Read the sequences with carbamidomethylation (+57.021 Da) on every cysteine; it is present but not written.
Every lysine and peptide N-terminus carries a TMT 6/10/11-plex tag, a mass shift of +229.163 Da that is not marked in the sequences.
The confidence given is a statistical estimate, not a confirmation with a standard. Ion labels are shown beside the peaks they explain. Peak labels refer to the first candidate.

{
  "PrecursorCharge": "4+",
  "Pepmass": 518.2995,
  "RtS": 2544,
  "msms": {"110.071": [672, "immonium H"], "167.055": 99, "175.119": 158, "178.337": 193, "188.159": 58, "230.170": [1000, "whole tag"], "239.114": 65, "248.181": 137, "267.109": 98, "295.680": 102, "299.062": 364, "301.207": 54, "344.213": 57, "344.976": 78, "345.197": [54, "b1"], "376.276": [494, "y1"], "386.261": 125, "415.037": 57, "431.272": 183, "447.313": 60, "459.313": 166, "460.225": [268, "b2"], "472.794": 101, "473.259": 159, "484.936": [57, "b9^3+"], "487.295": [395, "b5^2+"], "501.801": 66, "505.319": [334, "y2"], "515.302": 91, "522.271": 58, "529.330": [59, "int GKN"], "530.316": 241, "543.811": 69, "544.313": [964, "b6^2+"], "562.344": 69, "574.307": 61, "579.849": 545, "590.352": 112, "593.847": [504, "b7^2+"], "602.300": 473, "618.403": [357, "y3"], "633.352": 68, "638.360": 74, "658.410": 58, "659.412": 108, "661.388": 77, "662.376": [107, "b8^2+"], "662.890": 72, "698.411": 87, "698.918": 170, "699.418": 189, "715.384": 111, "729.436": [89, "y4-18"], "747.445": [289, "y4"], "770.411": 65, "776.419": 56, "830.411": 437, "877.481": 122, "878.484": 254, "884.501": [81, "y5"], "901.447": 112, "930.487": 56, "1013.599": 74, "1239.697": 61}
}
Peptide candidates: {"DDVGKNVHELEK": 0.99}
Elemental formula: C82[13C]12H155N20[15N]3O28
Bonds covered: 9 of 11
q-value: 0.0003
Precursor neutral mass: 2069.169 Da
Residues whose order the peaks leave open: V3-K5

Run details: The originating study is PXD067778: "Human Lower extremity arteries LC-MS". The sample was sourced from Homo sapiens. Sample details: material: lower extremity artery. The digestion used trypsin. Mass spectrometer: TripleTOF 5600. Fragmentation method: HCD.